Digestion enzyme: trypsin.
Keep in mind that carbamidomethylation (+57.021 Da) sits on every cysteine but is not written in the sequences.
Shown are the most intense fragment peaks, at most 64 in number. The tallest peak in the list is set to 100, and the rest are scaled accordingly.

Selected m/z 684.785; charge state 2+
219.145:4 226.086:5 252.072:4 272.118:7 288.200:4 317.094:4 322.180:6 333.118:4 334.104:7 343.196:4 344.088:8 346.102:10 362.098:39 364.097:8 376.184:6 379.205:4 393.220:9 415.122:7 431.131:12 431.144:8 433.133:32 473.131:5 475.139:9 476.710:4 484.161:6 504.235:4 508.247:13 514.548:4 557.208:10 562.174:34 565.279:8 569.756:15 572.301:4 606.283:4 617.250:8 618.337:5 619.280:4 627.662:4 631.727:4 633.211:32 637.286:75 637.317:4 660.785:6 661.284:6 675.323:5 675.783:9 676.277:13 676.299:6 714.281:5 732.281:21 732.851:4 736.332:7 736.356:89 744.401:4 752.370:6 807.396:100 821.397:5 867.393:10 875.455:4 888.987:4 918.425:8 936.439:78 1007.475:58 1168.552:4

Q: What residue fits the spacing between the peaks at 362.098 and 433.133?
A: The observed gap, 71.035, agrees with the residue mass of alanine (A), 71.037.

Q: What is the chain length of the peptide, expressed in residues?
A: Residues: 12.

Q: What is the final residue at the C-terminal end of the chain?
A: R, arginine.

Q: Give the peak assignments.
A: y7 = 807.396 | y6 = 736.356 | y8 = 936.439 | y5 = 637.286 | y9 = 1007.475 | b3 = 362.098 | b5 = 562.174 | b6 = 633.211 | b4 = 433.133 | b7 = 732.281 | y10++ = 569.756 | y4 = 508.247 | prec-NH3++ = 676.277 | prec-H2O++ = 675.783 | y3 = 393.220 | b3-H2O = 344.088 | y8-H2O = 918.425 | b4-H2O = 415.122 | a3 = 334.104 | y2 = 322.180 | y9++ = 504.235 | y5-H2O = 619.280

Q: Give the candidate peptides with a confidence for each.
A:
#1 DDMAEAVEDAFR - 99%